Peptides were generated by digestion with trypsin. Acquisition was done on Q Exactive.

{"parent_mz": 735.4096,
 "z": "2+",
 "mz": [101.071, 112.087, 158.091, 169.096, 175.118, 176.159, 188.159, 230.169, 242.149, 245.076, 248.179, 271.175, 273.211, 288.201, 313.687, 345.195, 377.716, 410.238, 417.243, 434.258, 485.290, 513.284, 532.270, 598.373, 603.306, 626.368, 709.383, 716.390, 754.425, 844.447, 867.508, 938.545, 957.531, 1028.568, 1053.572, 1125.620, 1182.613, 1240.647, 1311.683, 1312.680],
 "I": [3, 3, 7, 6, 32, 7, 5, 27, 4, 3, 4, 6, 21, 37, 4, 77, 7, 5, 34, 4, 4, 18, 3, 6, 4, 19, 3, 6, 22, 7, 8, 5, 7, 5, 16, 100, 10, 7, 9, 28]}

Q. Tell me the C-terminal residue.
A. R = arginine.

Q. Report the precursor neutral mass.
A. Multiplying (m/z − 1.00728) by 2 gives a neutral mass of 1468.805 Da.

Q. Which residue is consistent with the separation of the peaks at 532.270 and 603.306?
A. A difference of 71.036 is observed; it matches alanine (A), residue mass 71.037.

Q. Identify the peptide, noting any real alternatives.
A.
1) [TMT6plex]-DPAIQLADELR [near certain]

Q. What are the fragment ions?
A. 101.071: imm Q, 112.087: imm R-NH3, 158.091: y1-NH3, 169.096: int. PA, 175.118: y1, 230.169: intact tag, 242.149: int. IQ, 245.076: int. DE, 271.175: y2-NH3, 288.201: y2, 345.195: b1, 410.238: int. PAIQ, 417.243: y3, 485.290: a3, 513.284: b3, 532.270: y4, 598.373: a4, 603.306: y5, 626.368: b4, 716.390: y6, 754.425: b5, 844.447: y7, 867.508: b6, 938.545: b7, 957.531: y8, 1028.568: y9, 1053.572: b8, 1125.620: y10, 1182.613: b9